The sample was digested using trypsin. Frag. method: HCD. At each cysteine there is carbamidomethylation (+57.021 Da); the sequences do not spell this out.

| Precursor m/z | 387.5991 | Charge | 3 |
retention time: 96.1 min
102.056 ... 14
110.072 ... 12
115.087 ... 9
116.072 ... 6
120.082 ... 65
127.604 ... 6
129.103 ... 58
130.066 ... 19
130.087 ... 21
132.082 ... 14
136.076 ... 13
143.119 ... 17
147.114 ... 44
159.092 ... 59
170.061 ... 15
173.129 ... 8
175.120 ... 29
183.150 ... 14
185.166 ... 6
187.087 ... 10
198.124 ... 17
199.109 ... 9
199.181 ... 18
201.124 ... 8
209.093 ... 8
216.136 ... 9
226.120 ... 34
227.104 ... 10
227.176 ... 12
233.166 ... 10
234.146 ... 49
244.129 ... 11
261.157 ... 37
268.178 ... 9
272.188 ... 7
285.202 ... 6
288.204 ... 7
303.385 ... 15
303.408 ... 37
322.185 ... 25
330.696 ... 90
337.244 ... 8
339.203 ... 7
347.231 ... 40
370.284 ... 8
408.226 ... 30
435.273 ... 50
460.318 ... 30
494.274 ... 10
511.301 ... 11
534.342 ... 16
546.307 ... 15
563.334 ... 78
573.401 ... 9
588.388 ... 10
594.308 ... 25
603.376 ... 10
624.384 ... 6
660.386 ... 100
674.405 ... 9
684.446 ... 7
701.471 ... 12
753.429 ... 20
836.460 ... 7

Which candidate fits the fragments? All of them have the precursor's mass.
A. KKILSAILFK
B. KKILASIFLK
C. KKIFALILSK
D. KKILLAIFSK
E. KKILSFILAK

C (KKIFALILSK).

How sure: 99%
Peak assignments: 120.082 imm. F | 129.103 b2(2+) | 130.087 y1-NH3 | 147.114 y1 | 216.136 y2-H2O | 234.146 y2 | 347.231 y3 | 370.284 b3 | 460.318 y4 | 573.401 y5 | 588.388 b5 | 684.446 b6-NH3 | 701.471 b6